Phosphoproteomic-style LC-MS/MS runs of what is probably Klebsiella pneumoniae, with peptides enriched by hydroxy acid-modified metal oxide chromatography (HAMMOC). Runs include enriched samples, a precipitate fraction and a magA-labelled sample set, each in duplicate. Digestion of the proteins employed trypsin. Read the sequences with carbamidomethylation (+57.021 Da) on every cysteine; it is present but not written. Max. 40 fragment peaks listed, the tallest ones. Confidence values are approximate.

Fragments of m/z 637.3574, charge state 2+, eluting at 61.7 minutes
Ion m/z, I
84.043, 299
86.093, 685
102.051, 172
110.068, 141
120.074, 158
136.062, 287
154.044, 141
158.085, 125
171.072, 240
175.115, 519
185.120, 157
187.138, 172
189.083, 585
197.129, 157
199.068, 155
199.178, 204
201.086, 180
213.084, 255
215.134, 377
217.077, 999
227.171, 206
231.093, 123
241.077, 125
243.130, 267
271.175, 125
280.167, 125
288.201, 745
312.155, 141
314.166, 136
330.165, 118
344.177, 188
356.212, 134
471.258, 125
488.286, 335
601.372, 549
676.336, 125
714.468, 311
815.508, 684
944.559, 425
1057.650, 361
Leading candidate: SELETLLAEIR [99%]
Mods: none | Theoretical neutral mass: 1272.6925 Da | Precursor error: +6.1 ppm | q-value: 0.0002
Peak labels:
* 175.115 = y(1)
* 288.201 = y(2)
* 488.286 = y(4)
* 601.372 = y(5)
* 714.468 = y(6)
* 815.508 = y(7)
* 944.559 = y(8)
* 1057.650 = y(9)
* 217.077 = b(2)
* 330.165 = b(3)
* 271.175 = y(2)-NH3
* 471.258 = y(4)-NH3
* 199.068 = b(2)-H2O
* 312.155 = b(3)-H2O
* 189.083 = a(2)
* 201.086 = internal-AE
* 84.043 = imm(E-H2O)